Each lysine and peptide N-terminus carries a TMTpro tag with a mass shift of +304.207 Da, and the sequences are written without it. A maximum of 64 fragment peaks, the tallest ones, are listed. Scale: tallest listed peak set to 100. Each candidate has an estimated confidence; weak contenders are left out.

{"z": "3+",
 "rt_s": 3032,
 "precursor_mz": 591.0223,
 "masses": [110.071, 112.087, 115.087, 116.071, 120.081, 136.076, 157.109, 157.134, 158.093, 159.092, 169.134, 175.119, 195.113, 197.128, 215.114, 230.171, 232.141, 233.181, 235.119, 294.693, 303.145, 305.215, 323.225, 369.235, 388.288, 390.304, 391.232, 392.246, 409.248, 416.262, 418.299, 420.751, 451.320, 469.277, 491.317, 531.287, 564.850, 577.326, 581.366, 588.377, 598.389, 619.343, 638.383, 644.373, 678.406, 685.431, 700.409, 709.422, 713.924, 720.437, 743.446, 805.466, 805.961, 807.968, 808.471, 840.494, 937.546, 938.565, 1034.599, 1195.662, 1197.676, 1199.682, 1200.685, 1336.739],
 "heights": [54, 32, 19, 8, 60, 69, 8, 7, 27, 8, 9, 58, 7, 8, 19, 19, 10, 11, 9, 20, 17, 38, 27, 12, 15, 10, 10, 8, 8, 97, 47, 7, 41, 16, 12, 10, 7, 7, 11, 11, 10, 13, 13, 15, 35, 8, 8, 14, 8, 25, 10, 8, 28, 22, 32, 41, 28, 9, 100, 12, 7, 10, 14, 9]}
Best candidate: LYRPPPVLDALGR
Certainty: 99%
Modified residues: only the fixed ones; Chemical formula: C76[13C]7H136N20[15N]2O20; Precursor mass error: -1.5 ppm; Cleavages seen: 12 of 12; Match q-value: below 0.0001; Protein: Stalled ribosome sensor GCN1 (GCN1, Q92616); Protein's organism: Homo sapiens
Assigned peaks: {"y10": 1034.599, "y4": 416.262, "immonium Y": 136.076, "y1": 175.119, "b1": 418.299, "y8": 840.494, "whole tag": 305.215, "b9 2+": 678.406, "immonium R-NH3": 112.087, "y9": 937.546, "y1-NH3": 158.093, "b3-NH3": 720.437, "y2-NH3": 215.114, "y9 2+": 469.277, "y6": 644.373, "int(PPPVLD)": 619.343, "b3 2+": 369.235, "b2": 581.366, "y7": 743.446, "int(PPPV)": 391.232, "y5": 531.287, "a1": 390.304, "y2": 232.141, "y12-NH3": 1336.739, "int(PV-CO)": 169.134, "int(PV)": 197.128, "y1-H2O": 157.109, "b4-NH3 2+": 409.248, "b10 2+": 713.924, "y8 2+": 420.751, "int(PP)": 195.113}

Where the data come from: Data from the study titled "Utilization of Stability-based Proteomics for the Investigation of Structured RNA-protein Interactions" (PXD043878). Species of origin: Homo sapiens. Conditions of this sample: strain: LNCaP; material: nuclear lysate. Peptides were produced with trypsin as the protease. MS2 spectra: HCD, acquired on Orbitrap Exploris 480.